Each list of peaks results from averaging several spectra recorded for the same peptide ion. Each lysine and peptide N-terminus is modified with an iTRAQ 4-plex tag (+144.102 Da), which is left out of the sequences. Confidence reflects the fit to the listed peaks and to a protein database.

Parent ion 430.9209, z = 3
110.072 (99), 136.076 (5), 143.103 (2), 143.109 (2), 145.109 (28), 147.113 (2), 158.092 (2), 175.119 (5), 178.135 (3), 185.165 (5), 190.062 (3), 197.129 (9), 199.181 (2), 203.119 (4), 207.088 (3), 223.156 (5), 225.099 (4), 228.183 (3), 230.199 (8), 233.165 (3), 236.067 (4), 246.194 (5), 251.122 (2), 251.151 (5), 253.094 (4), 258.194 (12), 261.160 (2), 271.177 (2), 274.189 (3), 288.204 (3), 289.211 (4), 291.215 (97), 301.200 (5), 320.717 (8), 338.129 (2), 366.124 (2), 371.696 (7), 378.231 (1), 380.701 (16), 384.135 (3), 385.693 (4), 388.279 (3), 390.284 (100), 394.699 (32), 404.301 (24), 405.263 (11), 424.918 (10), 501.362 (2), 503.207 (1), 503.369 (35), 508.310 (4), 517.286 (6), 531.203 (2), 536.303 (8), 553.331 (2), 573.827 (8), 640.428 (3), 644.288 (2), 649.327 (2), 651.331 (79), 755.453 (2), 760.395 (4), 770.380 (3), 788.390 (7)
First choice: IFMDHLVK
Confidence: 0.99
Also possible: none close
Modifications: only the fixed ones | Elemental formula: C55[13C]6H99N13[15N]2O13S | Calculated monoisotopic mass: 1289.7409 Da | Explained intensity: 80% | Bonds covered: 7 of 7 | Residues the ladder does not order: none
Matched peaks:
110.072,H immonium
145.109,tag ion
223.156,int. HL-CO
225.099,int. DH-CO
230.199,a1+
251.151,int. HL
253.094,int. DH
258.194,b1+
274.189,y1-NH3+
291.215,y1+
320.717,y4++
378.231,y5++
384.135,int. MDH
385.693,b5-H2O++
390.284,y2+
394.699,b5++
405.263,b2+
424.918,precursor-H2O+++
503.369,y3+
508.310,a3+
517.286,y7++
531.203,int. FMDH
536.303,b3+
640.428,y4+
651.331,b4+
755.453,y5+
760.395,a5+
770.380,b5-H2O+
788.390,b5+

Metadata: Sample species: Plasmodium falciparum. Note that fragmentation was by HCD.